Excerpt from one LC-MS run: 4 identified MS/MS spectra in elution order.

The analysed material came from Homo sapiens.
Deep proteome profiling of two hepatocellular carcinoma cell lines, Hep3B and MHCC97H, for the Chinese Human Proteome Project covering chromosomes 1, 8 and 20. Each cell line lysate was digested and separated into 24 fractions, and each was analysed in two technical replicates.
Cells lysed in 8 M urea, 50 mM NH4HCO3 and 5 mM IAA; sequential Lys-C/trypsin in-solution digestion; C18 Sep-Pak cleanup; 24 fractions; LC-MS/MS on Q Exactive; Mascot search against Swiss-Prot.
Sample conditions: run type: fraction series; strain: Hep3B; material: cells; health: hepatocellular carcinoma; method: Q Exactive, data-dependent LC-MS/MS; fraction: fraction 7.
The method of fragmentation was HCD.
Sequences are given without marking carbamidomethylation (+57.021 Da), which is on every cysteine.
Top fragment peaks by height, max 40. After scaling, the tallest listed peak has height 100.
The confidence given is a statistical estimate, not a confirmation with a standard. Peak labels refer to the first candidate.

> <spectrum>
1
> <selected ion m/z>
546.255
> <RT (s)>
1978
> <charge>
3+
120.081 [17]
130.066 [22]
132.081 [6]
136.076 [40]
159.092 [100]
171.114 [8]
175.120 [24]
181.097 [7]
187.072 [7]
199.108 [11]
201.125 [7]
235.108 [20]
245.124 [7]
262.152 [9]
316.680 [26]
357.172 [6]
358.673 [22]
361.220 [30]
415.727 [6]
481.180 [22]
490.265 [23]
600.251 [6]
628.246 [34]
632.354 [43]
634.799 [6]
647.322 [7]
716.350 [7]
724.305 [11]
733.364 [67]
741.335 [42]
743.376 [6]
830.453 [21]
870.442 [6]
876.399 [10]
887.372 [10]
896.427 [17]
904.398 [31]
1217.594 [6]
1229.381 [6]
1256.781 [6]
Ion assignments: y1 (175.120), y2 (262.152), y3 (361.220), y4 (490.265), y6 (733.364), y7 (896.427), y10++ (647.322), b4 (481.180), b5 (628.246), b6 (741.335), b7 (904.398), y2-NH3 (245.124), y6-NH3++ (358.673), b6-NH3 (724.305), b7-NH3 (887.372), a5 (600.251), a7 (876.399), int(GE) (187.072), Imm-F (120.081), Imm-Y (136.076), Imm-W (159.092)
Interpretation: NNDHFLYWGEVSR (prob. 99%)

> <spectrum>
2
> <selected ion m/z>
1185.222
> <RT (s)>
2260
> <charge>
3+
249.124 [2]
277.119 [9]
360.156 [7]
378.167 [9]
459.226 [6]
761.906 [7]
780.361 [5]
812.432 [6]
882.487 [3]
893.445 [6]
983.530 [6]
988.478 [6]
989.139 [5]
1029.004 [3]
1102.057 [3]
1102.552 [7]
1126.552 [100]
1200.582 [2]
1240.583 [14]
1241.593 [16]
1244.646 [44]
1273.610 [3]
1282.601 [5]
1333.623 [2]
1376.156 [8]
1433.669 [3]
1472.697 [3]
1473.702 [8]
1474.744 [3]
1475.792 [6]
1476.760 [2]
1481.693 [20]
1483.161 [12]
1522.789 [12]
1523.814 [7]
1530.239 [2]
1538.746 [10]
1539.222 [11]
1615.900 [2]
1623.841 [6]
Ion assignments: y7 (882.487), y8 (983.530), y13 (1522.789), y13++ (761.906), y14 (1623.841), y14++ (812.432), y24++ (1376.156), y26++ (1481.693), y27++ (1538.746), b2 (277.119), b3 (378.167), y22-NH3++ (1273.610), y26-H2O++ (1472.697), b3-H2O (360.156), b4-H2O (459.226), a2 (249.124)
Interpretation: FETVNPNSTSSWFTESDTPQTNVTHVTQLER isolated at M+1 (prob. 85%); alternatively none of these (prob. 15%)

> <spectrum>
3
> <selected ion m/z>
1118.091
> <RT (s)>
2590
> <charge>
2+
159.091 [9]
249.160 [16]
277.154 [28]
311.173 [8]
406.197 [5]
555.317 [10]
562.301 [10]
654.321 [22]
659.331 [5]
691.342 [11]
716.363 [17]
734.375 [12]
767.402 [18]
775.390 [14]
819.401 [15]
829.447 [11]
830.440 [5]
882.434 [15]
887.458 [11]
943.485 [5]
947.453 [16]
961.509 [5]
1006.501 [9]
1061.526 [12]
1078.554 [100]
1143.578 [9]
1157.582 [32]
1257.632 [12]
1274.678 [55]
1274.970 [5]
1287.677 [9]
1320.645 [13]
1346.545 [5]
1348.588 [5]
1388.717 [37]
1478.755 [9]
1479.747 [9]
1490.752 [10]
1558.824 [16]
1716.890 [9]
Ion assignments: y5 (654.321), y6 (767.402), y7 (882.434), y9 (1078.554), y11 (1274.678), y12 (1388.717), y14 (1558.824), y15++ (830.440), y16 (1716.890), b2 (277.154), b7 (734.375), b9 (961.509), b7-H2O (716.363), b8-H2O (829.447), b9-H2O (943.485), a2 (249.160), int(NPV) (311.173), int(YLE) (406.197), int(PVDLH) (562.301), int(PVDLHE) (691.342)
Interpretation: LYLEGTGINPVPVDLHEQQL (prob. 98%)

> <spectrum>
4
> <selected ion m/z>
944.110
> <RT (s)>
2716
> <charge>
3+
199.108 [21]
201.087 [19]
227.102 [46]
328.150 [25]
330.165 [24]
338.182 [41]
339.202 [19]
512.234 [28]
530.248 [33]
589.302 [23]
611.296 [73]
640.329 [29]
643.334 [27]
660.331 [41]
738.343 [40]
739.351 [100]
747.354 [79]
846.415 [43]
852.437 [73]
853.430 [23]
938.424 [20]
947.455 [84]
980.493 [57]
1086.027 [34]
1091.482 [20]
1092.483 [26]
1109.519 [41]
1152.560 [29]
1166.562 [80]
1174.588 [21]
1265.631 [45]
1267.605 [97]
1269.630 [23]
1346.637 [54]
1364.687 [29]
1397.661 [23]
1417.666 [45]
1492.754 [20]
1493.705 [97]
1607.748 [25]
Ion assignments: y2 (338.182), y4 (611.296), y5 (739.351), y6 (852.437), y7 (980.493), y9 (1166.562), y10 (1267.605), y12 (1493.705), y12++ (747.354), y13 (1607.748), y12-H2O++ (738.343), b10-H2O (1091.482), int(PE-CO) (199.108), int(PE) (227.102), int(PET) (328.150), int(ETV) (330.165), b10-H2O M+1 (1092.483)
Interpretation: GAFNFDQETVINPETGEQIQSWYR isolated at M+1 (prob. 90%)